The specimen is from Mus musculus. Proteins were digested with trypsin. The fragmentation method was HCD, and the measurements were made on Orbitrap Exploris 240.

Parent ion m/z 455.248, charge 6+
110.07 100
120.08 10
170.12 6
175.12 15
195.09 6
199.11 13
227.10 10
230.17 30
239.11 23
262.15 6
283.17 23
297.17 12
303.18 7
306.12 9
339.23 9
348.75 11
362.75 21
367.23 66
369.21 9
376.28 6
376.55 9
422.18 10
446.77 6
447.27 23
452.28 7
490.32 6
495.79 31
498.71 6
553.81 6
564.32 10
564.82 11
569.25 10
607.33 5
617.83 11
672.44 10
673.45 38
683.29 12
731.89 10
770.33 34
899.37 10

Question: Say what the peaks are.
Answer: 175.12 [y1+], 452.28 [y5++], 564.32 [y7++], 376.55 [y7+++], 362.75 [b2++], 495.79 [b4++], 369.21 [b5+++], 617.83 [b6++], 731.89 [b8++], 110.07 [imm. H], 230.17 [tag ion], 564.82 [y7++ M+1]

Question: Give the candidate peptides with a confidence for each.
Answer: (+229.16)-K(+229.16)HHEDEIDHHSK(+229.16)EIER (98%)
Likely interfering peptide: (+229.16)-HPESNFC(+57.02)SR (3+), giving 262.15 [y2+], 422.18 [y3+], 569.25 [y4+], 683.29 [y5+], 770.33 [y6+], 899.37 [y7+]